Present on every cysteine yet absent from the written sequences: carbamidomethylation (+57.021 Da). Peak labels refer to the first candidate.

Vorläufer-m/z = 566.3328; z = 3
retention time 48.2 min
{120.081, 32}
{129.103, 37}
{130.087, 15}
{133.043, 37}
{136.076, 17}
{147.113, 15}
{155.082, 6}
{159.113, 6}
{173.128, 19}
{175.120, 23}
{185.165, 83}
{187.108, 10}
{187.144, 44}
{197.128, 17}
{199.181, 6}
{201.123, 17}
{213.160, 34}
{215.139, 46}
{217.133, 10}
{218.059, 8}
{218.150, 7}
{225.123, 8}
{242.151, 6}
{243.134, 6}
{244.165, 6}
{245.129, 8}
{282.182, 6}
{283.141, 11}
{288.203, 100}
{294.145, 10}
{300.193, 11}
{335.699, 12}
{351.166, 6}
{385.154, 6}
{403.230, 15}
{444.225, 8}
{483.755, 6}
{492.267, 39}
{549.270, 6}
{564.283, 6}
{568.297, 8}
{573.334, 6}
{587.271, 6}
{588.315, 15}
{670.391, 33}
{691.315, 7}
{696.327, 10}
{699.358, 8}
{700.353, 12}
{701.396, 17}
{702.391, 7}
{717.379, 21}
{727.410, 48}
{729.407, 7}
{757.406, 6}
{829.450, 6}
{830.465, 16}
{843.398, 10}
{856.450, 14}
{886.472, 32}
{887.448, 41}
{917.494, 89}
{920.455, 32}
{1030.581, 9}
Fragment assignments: 129.103 y1-H2O; 130.087 y1-NH3; 147.113 y1; 244.165 y2; 300.193 y5²⁺; 670.391 b12²⁺; 727.410 b13²⁺; 729.407 a7; 757.406 b7
Peptide: KEALESVEVLIKNPK
Assignment confidence: good
Chemical formula: C76H133N19O24; Calculated monoisotopic mass: 1695.9771 Da; Intensity explained: 15%; Backbone bonds with an ion: 5 of 14; Neutral mass: 1695.977 Da

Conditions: Species in the dataset: Homo sapiens and Mus musculus. The study maps the composition of the excitatory synapse by proteomics of postsynaptic density (PSD) preparations from human iPSC-derived induced neurons and third-trimester fetal human cortex. It also maps the interactors of the neurodevelopmental disorder proteins CUL3 and DDX3X by immunoprecipitation from adult mouse cortex, with IgG as control. Sample conditions: strain: hiPSC-derived induced neurons; material: induced neurons; time: 3 weeks; extract: postsynaptic density fraction. Protease for the digest: trypsin. Tandem mass spectra were obtained on Q Exactive by means of HCD fragmentation.